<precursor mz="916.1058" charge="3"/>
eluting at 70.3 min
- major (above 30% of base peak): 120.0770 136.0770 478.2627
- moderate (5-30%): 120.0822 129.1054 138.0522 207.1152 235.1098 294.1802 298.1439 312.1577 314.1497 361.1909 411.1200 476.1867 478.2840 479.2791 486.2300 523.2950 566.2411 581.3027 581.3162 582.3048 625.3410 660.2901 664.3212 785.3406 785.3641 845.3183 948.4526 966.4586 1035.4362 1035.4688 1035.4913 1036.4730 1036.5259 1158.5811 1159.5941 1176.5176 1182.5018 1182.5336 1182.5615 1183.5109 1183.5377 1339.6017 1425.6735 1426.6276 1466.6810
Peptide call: GPMSLLSQSGSLYSGVFSYC[+57.0215]FPSFK [0.90]
Calculated mass: 2745.2819 Da
Error: +5.0 ppm
Explained intensity: 48%
Residues the ladder does not order: G1-L5, L6-L12, S14-V16, P22-S23, F24-K25
Interpreted peaks: 294.1802 is y2, 478.2627 is y4, 625.3410 is y5, 785.3641 is y6, 948.4526 is y7, 1035.4688 is y8, 1182.5336 is y9, 1425.6735 is y12, 486.2300 is b5, 1158.5811 is b12, 129.1054 is y1-H2O, 581.3162 is b6-H2O, 207.1152 is internal FS-CO, 235.1098 is internal FS, 120.0822 is imm(F), 136.0770 is imm(Y), 1159.5941 is b12 isotope, 1183.5377 is y9 isotope

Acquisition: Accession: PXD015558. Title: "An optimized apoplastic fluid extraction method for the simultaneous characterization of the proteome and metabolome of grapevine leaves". Species sampled: Vitis vinifera. The study optimises a vacuum-infiltration-centrifugation method to extract apoplastic fluid from grapevine leaves for simultaneous proteome and metabolome profiling. Two cultivars, Trincadeira and Regent, were sampled from clonal plants. Proteins were fractionated by 1D gel and digested in-gel. Experimental condition: material: leaf apoplastic fluid; extract: apoplastic proteins, methanol/ammonium acetate precipitated, in-gel trypsin digest. The peptides come from proteins digested with trypsin. Mass spectrometer: TripleTOF 6600.